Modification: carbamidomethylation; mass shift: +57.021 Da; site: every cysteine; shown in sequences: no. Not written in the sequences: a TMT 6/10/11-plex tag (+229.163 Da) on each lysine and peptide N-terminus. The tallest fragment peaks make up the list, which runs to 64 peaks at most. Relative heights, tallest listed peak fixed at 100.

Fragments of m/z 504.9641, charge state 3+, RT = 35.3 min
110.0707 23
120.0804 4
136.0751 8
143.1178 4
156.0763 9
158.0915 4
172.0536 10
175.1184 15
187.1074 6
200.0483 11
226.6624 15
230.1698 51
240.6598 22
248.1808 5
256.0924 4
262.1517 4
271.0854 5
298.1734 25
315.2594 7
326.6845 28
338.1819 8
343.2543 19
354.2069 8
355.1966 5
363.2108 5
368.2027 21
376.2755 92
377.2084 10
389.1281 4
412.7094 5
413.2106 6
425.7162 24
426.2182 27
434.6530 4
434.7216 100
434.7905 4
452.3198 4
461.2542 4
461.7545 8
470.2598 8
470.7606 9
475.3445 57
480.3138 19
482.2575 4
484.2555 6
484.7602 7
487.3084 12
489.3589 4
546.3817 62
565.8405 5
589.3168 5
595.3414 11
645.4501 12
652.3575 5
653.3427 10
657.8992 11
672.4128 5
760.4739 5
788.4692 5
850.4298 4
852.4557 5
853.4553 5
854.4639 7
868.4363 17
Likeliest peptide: LHDGTDVAVK
Conf.: 0.99
Alternative assignments: none
Mods: only the fixed ones | Molecular formula: C61[13C]8H115N15[15N]2O20 | Calculated mass: 1511.8713 Da | Error: -0.6 ppm | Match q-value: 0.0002 | Order not fixed by the main ion series: none
Assignments:
- immonium H, 110.0707
- whole tag, 230.1698
- b2++, 240.6598
- b3++, 298.1734
- a1, 315.2594
- b4++, 326.6845
- b1, 343.2543
- b5-H2O++, 368.2027
- y1, 376.2755
- b5++, 377.2084
- int DGTD, 389.1281
- b6-H2O++, 425.7162
- b6++, 434.7216
- a2, 452.3198
- y2, 475.3445
- b2, 480.3138
- b7++, 484.2555
- b7++ isotope, 484.7602
- y3, 546.3817
- b3, 595.3414
- y4, 645.4501
- b4, 652.3575
- y5, 760.4739
- b6-H2O, 850.4298
- b6, 868.4363

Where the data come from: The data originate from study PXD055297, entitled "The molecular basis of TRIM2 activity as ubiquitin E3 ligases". The study's record names Homo sapiens and Mus musculus. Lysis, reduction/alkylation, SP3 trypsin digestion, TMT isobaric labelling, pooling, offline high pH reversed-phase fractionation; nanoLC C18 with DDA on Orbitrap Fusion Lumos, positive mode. The sample: method: TMT isobaric labelling, high pH reversed-phase fractionation, nanoLC-MS/MS DDA; fraction: fraction 10. Proteins were proteolysed with trypsin. Method used for fragmentation: HCD.